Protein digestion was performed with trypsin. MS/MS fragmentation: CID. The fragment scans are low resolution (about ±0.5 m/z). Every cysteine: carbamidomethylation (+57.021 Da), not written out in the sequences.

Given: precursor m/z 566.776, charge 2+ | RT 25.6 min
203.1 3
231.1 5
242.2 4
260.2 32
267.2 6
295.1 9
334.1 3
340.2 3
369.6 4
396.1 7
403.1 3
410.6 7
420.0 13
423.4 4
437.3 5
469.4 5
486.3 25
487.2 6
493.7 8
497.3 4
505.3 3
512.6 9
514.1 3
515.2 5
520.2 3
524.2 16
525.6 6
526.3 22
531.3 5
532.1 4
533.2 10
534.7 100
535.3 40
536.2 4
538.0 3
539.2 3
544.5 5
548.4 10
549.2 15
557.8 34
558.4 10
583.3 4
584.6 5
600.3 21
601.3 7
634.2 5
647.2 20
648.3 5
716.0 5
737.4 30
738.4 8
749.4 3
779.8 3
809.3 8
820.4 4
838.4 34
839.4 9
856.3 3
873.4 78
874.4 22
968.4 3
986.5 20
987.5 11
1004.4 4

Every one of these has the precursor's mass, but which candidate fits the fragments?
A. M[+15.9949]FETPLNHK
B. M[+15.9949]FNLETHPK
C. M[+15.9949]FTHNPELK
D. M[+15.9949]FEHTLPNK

C - M[+15.9949]FTHNPELK.

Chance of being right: 0.99
Fragment annotation: 260.2 y2, 486.3 y4, 600.3 y5, 737.4 y6, 838.4 y7, 420.0 y7²⁺, 295.1 b2, 396.1 b3, 533.2 b4, 647.2 b5, 873.4 b7, 986.5 b8, 242.2 y2-H2O, 469.4 y4-NH3, 583.3 y5-NH3, 820.4 y7-H2O, 515.2 b4-H2O, 856.3 b7-NH3, 267.2 a2, 557.8 prec-H2O²⁺, 487.2 y4+i, 601.3 y5+i, 648.3 b5+i, 738.4 y6+i, 839.4 y7+i, 874.4 b7+i, 987.5 b8+i